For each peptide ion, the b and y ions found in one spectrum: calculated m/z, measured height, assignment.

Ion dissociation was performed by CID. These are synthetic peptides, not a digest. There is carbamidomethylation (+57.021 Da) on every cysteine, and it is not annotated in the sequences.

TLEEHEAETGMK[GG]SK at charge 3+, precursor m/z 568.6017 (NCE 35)
215.139 100 b2
234.145 40 y2
304.165 20 y4 2+
332.676 30 y5 2+
344.182 20 b3
383.200 120 y6 2+
405.685 20 b7 2+
447.721 20 y7 2+
470.206 60 b8 2+
476.283 150 y3
483.240 20 y8 2+
520.730 100 b9 2+
547.761 40 y9 2+
549.241 150 b10 2+
607.323 150 y4
610.283 20 b5
614.761 20 b11 2+
616.290 30 y10 2+
664.345 220 y5
680.812 70 y11 2+
739.326 20 b6
745.333 999 y12 2+
765.392 120 y6
779.346 40 b13 2+
801.875 20 y13 2+
810.363 40 b7
894.435 20 y7
939.405 90 b8
1040.453 10 b9
1097.475 20 b10

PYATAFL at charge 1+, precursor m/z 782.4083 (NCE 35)
261.123 70 b2
279.170 50 y2
332.160 180 b3
350.207 10 y3
433.208 160 b4
451.255 60 y4
504.245 450 b5
522.292 50 y5
651.314 999 b6
685.356 30 y6

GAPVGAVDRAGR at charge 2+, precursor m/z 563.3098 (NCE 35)
175.119 30 y1
226.119 40 b3
232.140 20 y2
303.178 270 y3
325.187 80 b4
337.191 10 y6 2+
372.709 30 y7 2+
382.208 30 b5
401.220 100 y8 2+
450.754 10 y9 2+
453.246 90 b6
459.279 619 y4
499.281 999 y10 2+
534.799 50 y11 2+
552.314 60 b7
574.306 20 y5
667.341 170 b8
673.374 30 y6
744.411 30 y7
801.433 80 y8
823.442 60 b9
894.479 20 b10
900.501 20 y9
951.501 120 b11

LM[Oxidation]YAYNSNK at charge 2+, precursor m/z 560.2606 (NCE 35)
261.127 240 b2
348.188 30 y3
424.190 90 b3
462.231 70 y4
495.227 70 b4
503.719 130 y8 2+
625.294 170 y5
658.291 40 b5
696.331 220 y6
772.333 20 b6
859.394 999 y7
1006.430 30 y8